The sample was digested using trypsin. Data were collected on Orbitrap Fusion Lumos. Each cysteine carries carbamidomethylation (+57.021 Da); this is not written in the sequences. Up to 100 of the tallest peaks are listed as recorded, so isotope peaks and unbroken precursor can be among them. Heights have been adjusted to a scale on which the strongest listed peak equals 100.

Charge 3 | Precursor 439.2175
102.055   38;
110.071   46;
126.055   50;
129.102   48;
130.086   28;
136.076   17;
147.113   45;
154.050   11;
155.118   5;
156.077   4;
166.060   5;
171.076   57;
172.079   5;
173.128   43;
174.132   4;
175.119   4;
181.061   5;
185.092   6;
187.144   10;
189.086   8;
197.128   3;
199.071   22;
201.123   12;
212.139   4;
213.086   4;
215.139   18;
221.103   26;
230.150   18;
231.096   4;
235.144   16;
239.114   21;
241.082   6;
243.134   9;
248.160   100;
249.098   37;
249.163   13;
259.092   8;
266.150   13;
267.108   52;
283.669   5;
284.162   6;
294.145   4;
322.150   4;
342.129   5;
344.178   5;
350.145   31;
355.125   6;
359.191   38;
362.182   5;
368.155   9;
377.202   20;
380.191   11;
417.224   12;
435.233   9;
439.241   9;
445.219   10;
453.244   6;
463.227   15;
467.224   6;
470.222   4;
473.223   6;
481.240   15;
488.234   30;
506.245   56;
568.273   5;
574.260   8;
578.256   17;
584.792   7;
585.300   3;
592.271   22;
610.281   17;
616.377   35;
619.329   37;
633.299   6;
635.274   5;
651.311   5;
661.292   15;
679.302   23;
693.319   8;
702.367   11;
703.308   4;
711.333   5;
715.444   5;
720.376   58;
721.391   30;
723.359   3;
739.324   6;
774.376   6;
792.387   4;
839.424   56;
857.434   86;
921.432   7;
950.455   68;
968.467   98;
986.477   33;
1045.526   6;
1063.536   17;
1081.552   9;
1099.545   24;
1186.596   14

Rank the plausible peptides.
  ESLEHTLEETK 99%

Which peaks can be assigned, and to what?
248.160 (y2), 968.467 (y8-H2O), 857.434 (y7), 720.376 (y6), 839.424 (y7-H2O), 506.245 (y4), 267.108 (int EH), 129.102 (y1-H2O), 110.071 (H immonium), 147.113 (y1), 173.128 (int SL-CO), 102.055 (a1), 359.191 (y3-H2O), 249.098 (int EH-H2O), 619.329 (y5), 986.477 (y8), 350.145 (int EHT-H2O), 488.234 (y4-H2O), 130.086 (y1-NH3), 221.103 (int HT-H2O), 679.302 (b6-H2O), 199.071 (b2-H2O), 239.114 (int HT), 377.202 (y3), 215.139 (int TL), 230.150 (y2-H2O), 578.256 (b5-H2O), 481.240 (int LEHT), 1186.596 (y10), 249.163 (y2+i), 201.123 (int SL), 380.191 (int LEH), 702.367 (y6-H2O), 187.144 (int TL-CO), 1081.552 (y9-H2O), 368.155 (int EHT), 243.134 (int LE), 189.086 (a2), 259.092 (int EE), 921.432 (b8-H2O), 584.792 (y10-H2O^2), 241.082 (int EE-H2O), 473.223 (int TLEE), 467.224 (int SLEH), 344.178 (int TLE), 362.182 (int LEH-H2O), 470.222 (b8^2), 792.387 (b7-H2O), 231.096 (int ET), 174.132 (int SL-CO+i), 213.086 (int ET-H2O), 197.128 (int TL-H2O)